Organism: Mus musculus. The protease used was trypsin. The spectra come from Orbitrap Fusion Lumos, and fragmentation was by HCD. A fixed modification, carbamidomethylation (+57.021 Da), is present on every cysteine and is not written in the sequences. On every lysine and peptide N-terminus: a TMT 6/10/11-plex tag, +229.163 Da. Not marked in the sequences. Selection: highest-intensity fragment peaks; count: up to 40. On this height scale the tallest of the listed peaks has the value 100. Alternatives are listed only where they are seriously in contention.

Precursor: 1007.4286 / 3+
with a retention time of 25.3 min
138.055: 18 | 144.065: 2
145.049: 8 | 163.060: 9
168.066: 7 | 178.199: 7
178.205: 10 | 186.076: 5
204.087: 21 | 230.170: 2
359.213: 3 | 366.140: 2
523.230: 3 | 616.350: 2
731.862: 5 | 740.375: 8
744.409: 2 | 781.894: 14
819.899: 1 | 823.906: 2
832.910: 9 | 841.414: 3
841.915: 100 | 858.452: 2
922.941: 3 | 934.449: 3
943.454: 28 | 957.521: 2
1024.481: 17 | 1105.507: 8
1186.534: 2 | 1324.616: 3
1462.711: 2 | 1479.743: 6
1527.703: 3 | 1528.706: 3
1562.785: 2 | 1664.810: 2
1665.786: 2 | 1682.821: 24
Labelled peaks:
138.055,HexNAc fragment
144.065,HexNAc fragment
168.066,HexNAc-2H2O
186.076,HexNAc-H2O
204.087,HexNAc
230.170,whole tag
359.213,b1
366.140,HexHexNAc
523.230,y4
616.350,b4
740.375,Y0²⁺
744.409,b5
841.915,Y1²⁺
858.452,b6
943.454,Y2²⁺
957.521,b7
1024.481,Y3²⁺
1105.507,Y4²⁺
1186.534,Y5²⁺
1479.743,Y0
1682.821,Y1
Candidate: ESGIQN(HexNAc2Hex7)VSTCR
Match confidence: 90%
Other contenders: nothing close
Mods: an N-glycan of composition HexNAc2Hex7 on N6
Formula: C114[13C]4H199N20[15N]O67S
Monoisotopic mass: 3019.2635 Da
Error: +0.1 ppm
Matched intensity: 74%
Cleavages seen: 5 of 10
From protein: Scavenger receptor class B member 1 (Scarb1, Q61009)
Residues: 325-335
Neutral mass: 3019.264 Da
Order taken from the database: S2-I4, S8-R11